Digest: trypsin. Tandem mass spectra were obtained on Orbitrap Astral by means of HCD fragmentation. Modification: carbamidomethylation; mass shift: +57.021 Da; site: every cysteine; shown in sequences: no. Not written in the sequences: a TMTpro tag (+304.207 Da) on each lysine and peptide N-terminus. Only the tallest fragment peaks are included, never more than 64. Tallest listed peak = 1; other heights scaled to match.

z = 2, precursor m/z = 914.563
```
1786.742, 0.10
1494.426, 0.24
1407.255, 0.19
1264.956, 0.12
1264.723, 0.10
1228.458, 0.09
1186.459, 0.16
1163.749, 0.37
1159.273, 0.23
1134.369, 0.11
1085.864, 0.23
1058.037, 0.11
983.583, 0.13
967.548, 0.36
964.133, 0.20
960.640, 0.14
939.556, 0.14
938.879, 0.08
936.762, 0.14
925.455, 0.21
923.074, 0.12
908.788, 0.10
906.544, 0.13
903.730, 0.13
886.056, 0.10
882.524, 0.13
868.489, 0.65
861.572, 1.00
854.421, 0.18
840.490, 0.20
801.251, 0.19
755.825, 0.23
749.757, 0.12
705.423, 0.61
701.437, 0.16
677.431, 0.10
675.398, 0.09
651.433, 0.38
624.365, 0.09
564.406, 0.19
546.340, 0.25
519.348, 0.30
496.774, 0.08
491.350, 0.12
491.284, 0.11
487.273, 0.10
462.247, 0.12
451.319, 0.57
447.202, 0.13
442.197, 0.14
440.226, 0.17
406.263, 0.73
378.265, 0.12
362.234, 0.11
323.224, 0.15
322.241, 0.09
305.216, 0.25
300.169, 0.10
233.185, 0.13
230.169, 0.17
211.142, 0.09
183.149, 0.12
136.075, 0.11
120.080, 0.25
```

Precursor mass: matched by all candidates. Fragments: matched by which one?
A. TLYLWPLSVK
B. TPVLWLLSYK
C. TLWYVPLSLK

C, which is TLWYVPLSLK. Matching the b and y ions to the spectrum gives 3 for A, 2 for B and 11 for C.

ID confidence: 99%
Ion assignments: 451.319 [y1], 564.406 [y2], 651.433 [y3], 861.572 [y5], 960.640 [y6], 406.263 [b1], 519.348 [b2], 705.423 [b3], 868.489 [b4], 967.548 [b5], 1264.723 [b8], 378.265 [a1], 491.350 [a2], 677.431 [a3], 840.490 [a4], 939.556 [a5], 183.149 [PL-CO internal], 211.142 [PL internal], 300.169 [LW internal], 136.075 [immonium Y], 305.216 [cleaved tag]